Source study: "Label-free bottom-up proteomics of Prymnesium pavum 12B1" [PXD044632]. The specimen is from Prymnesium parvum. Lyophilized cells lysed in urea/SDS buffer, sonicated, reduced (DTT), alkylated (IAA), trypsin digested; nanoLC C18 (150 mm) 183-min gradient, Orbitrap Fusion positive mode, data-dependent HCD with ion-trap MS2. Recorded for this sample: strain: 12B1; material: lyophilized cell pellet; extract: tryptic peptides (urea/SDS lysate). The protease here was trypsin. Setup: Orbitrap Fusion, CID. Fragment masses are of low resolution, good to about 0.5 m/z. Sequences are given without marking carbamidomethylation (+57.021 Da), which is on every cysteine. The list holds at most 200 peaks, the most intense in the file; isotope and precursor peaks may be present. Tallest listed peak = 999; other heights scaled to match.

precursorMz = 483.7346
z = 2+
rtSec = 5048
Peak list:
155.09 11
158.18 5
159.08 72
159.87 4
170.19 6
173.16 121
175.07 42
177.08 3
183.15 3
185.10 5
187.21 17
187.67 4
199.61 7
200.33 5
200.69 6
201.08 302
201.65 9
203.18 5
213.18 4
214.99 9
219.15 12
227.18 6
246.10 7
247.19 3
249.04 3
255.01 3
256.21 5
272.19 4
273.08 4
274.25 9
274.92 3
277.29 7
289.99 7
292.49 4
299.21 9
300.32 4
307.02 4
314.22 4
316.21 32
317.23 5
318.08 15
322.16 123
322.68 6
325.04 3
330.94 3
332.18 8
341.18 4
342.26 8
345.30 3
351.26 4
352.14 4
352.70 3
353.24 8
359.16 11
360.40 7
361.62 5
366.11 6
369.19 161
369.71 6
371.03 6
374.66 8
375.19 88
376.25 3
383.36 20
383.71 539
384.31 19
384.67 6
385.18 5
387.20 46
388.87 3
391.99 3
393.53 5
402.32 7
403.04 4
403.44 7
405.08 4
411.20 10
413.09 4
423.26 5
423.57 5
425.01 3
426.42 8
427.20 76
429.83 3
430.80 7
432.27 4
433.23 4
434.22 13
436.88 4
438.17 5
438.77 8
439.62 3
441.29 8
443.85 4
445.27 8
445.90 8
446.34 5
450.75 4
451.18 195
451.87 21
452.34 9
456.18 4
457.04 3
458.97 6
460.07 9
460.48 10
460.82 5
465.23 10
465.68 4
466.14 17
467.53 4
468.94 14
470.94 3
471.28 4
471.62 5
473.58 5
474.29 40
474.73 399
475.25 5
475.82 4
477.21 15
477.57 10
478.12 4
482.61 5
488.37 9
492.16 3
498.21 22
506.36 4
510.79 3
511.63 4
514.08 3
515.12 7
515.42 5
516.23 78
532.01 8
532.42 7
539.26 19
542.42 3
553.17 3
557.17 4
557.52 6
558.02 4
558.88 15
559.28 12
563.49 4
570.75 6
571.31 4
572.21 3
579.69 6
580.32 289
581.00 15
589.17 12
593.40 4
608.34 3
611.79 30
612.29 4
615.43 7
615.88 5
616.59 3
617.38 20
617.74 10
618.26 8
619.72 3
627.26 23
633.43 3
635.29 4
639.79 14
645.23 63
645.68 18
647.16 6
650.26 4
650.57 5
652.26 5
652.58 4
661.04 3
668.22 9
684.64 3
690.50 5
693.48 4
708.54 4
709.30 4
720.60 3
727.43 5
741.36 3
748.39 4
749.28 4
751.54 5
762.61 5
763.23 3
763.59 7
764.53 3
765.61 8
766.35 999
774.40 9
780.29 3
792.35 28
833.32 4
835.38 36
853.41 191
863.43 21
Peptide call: LSWEEFR (prob. 99%)
PTMs: none
Precursor mass error: -6.2 ppm
Share of listed intensity explained: 74%
From protein: Nucleoside-diphosphate kinase (AB1Y20_009877, A0AB34K7T1)
Location: 78-84
Protein's organism: Prymnesium parvum
Neutral mass: 965.455 Da
Order not shown by the fragments: none
Ion assignments:
* 175.07 = y(1) +R
* 322.16 = y(2) +F
* 451.18 = y(3) +E
* 580.32 = y(4) +E
* 766.35 = y(5) +W
* 383.71 = y(5)²⁺
* 853.41 = y(6) +S
* 427.20 = y(6)²⁺
* 201.08 = b(2) +LS
* 387.20 = b(3) +W
* 516.23 = b(4) +E
* 645.23 = b(5) +E
* 792.35 = b(6) +F
* 835.38 = y(6)-H2O
* 369.19 = b(3)-H2O
* 498.21 = b(4)-H2O
* 627.26 = b(5)-H2O
* 173.16 = a(2)
* 474.73 = parent-H2O²⁺
* 159.08 = immonium W